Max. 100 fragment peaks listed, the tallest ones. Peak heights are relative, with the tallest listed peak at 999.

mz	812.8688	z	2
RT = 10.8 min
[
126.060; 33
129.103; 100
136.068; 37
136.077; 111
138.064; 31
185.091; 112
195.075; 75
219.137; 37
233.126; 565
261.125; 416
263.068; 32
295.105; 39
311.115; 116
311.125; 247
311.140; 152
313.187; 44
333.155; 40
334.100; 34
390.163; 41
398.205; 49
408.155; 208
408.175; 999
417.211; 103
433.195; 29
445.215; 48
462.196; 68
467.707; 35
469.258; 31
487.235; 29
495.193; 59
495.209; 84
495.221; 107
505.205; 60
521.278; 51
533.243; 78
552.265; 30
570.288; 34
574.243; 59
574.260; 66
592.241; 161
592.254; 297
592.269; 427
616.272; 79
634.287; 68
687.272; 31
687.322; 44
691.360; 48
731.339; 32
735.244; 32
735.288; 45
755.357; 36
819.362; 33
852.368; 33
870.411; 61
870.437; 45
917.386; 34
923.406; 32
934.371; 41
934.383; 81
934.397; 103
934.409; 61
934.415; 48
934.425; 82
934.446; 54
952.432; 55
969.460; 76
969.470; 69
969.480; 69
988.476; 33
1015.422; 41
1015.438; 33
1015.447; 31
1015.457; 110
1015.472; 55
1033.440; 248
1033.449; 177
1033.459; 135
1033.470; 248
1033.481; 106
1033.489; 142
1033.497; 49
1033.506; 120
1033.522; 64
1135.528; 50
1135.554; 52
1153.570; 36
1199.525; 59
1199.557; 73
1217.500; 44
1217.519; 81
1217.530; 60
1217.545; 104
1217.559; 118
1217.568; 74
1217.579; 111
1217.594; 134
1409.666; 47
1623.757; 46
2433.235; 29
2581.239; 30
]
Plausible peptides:
1. AKM[Oxidation]DATANDVPSPYE (high)
Modifications: oxidation on M3 | Calculated monoisotopic mass: 1623.7087 Da | Error: +8.9 ppm | Share of listed intensity explained: 31% | Backbone bonds with an ion: 9 of 14 | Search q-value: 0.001 | Source protein: Protein disulfide-isomerase A3 (PDIA3, P30101) | Taxon: Homo sapiens | Observed mass: 1623.723 Da | Stretches of unproven order: A1-D4, A7-N8, Y14-E15
Assigned peaks:
mz,ion
136.08,imm(Y)
311.13,y2
390.16,y3-H2O
398.21,b4-CH4SO
408.18,y3
445.22,internal PSPY
462.20,b4
467.71,b9^2
495.21,y4
533.24,b5
570.29,b6-CH4SO
574.24,y5-H2O
592.25,y5
616.27,b6-H2O
634.29,b6
687.32,b7-H2O
755.36,b8-CH4SO
819.36,b8
917.39,b9-NH3
934.40,b9
969.46,b10-CH4SO
1015.45,b10-H2O
1033.46,b10
1199.53,b12-H2O
1217.55,b12

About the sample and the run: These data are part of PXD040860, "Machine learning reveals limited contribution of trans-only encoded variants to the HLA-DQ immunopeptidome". Sample source (organism): Homo sapiens. Conditions of this sample: run type: fraction series; strain: IHW09060; material: HLA-homozygous B lymphoblastoid cells; medium: RPMI with 15% fetal bovine serum and sodium pyruvate; extract: HLA-DQ-bound peptides (SPVL3 antibody affinity eluate); fraction: RP-HPLC fraction 18. Measurement was carried out with no protease digestion. These spectra were measured on TripleTOF 5600.